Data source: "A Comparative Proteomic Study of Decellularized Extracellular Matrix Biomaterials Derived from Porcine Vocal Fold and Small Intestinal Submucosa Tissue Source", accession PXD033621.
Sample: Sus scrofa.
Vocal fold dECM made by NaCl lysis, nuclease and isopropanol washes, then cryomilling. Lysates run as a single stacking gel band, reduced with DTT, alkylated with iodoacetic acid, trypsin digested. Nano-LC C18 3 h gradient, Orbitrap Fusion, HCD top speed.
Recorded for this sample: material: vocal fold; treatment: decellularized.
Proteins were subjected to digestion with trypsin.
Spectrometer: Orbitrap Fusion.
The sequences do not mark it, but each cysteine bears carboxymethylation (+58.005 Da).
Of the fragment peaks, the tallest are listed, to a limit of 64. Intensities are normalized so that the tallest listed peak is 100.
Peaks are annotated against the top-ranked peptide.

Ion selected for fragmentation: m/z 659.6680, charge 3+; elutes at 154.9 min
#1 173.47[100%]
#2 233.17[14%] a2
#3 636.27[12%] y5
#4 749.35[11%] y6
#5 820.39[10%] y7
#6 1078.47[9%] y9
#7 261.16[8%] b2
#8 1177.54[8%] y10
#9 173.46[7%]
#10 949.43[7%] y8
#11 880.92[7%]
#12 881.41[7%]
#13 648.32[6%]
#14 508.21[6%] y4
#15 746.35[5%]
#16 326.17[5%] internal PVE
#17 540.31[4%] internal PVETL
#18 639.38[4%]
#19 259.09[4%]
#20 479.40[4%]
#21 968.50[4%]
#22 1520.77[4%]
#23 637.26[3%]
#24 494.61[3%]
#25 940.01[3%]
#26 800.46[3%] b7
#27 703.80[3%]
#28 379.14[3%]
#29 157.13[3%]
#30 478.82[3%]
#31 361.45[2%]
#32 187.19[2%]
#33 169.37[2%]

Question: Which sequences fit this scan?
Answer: IFPVETLVEEAIQCAEK
Match confidence: 99%

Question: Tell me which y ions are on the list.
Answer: y4, y5, y6, y7, y8, y9 and y10.